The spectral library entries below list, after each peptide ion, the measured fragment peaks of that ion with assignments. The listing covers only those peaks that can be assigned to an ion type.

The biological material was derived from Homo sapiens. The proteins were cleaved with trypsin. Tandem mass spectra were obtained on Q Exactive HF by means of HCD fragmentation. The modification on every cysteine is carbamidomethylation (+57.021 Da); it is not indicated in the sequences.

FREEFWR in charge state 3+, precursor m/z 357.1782
```
    102.055 | 9 (Imm-E)
    112.087 | 4 (Imm-R-NH3)
    120.081 | 100 (Imm-F)
    157.109 | 5 (y1-H2O)
    158.092 | 4 (y1-NH3)
    159.092 | 14 (Imm-W)
    172.589 | 4 (y2-NH3 2+)
    175.119 | 22 (y1)
    268.140 | 1 (internal RE-H2O)
    286.151 | 2 (internal RE)
    287.150 | 16 (b2-NH3)
    304.177 | 10 (b2)
    344.172 | 6 (y2-NH3)
    361.198 | 36 (y2)
    405.224 | 6 (a3)
    433.220 | 6 (b3)
    452.725 | 2 (y6-H2O 2+)
    453.219 | 2 (y6-NH3 2+)
    461.730 | 6 (y6 2+)
    508.267 | 10 (y3)
    534.267 | 11 (a4)
    544.252 | 2 (b4-H2O)
    562.262 | 12 (b4)
    619.299 | 3 (y4-H2O)
```
Est. probability: 99%

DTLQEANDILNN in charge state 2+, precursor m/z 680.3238
```
    101.071 | 14 (Imm-Q)
    133.061 | 100 (y1)
    189.087 | 13 (a2)
    199.072 | 9 (b2-H2O)
    217.082 | 14 (b2)
    230.077 | 44 (y2-NH3)
    247.104 | 45 (y2)
    312.155 | 14 (b3-H2O)
    330.165 | 7 (b3)
    343.162 | 12 (y3-NH3)
    371.193 | 7 (internal LQE)
    414.199 | 9 (internal ANDI)
    458.221 | 10 (b4)
    887.367 | 10 (b8)
```
Est. probability: 99%

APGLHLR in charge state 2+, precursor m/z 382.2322
```
    110.072 | 16 (Imm-H)
    127.087 | 4 (internal PG-CO)
    141.102 | 29 (a2)
    155.081 | 25 (internal PG)
    169.097 | 5 (b2)
    175.119 | 33 (y1)
    226.119 | 11 (b3)
    251.150 | 4 (internal LH)
    268.165 | 3 (internal PGL)
    269.676 | 5 (y4 2+)
    288.203 | 18 (y2)
    298.187 | 16 (y5 2+)
    308.171 | 6 (internal GLH)
    346.713 | 69 (y6 2+)
    408.236 | 3 (y3-NH3)
    425.262 | 27 (y3)
    538.346 | 18 (y4)
    578.342 | 4 (y5-NH3)
    595.368 | 100 (y5)
    692.419 | 21 (y6)
```
Est. probability: 99%